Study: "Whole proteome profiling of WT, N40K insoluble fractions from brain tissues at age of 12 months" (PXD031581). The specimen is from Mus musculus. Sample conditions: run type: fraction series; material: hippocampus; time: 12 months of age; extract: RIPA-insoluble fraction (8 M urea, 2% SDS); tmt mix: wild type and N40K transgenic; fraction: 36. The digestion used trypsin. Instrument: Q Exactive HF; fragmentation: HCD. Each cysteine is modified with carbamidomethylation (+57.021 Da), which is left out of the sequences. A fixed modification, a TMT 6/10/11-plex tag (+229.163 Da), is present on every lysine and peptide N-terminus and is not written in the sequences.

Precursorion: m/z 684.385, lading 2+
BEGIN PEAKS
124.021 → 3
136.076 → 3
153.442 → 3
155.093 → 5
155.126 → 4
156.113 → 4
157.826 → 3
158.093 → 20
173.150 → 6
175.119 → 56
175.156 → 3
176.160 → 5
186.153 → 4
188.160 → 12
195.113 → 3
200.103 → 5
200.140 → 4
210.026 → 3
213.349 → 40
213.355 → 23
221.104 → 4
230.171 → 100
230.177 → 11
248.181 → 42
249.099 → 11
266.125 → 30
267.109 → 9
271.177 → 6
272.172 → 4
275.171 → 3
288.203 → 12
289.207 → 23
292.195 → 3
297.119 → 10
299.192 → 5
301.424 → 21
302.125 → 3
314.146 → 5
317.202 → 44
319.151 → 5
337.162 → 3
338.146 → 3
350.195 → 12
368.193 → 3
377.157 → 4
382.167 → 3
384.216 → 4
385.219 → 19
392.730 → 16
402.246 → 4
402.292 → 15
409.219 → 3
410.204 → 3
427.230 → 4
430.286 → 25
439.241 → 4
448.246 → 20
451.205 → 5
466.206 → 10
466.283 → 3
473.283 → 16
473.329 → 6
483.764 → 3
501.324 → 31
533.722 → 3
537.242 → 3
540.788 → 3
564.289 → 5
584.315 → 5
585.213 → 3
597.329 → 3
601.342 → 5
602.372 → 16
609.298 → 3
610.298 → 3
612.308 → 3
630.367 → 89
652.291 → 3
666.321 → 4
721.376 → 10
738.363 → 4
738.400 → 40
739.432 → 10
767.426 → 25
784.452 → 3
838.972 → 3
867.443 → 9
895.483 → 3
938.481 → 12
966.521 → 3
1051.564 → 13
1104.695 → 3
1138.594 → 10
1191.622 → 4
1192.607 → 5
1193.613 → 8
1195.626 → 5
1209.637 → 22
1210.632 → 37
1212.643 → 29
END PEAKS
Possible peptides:
* SLAEHQANLR	0.99
Monoisotopic mass: 1366.7520 Da | Intensity explained: 62% | Cleavages seen: 9 of 9 | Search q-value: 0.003 | Cleavage: one end was not made by the enzyme | Residues whose order the peaks leave open: none
Labelled peaks: 175.119 = y1 | 288.203 = y2 | 402.246 = y3 | 473.283 = y4 | 601.342 = y5 | 738.400 = y6 | 867.443 = y7 | 938.481 = y8 | 1051.564 = y9 | 317.202 = b1 | 430.286 = b2 | 501.324 = b3 | 630.367 = b4 | 767.426 = b5 | 384.216 = b5^2 | 895.483 = b6 | 448.246 = b6^2 | 966.521 = b7 | 483.764 = b7^2 | 540.788 = b8^2 | 597.329 = b9^2 | 158.093 = y1-17 | 271.177 = y2-17 | 385.219 = y3-17 | 584.315 = y5-17 | 721.376 = y6-17 | 439.241 = b6-18^2 | 289.207 = a1 | 402.292 = a2 | 473.329 = a3 | 602.372 = a4 | 739.432 = a5 | 200.103 = internal QA | 249.099 = internal EH-18 | 266.125 = internal HQ | 267.109 = internal EH | 314.146 = internal QAN | 337.162 = internal HQA | 338.146 = internal AEH | 427.230 = internal QANL | 451.205 = internal HQAN | 466.206 = internal AEHQ | 230.171 = whole tag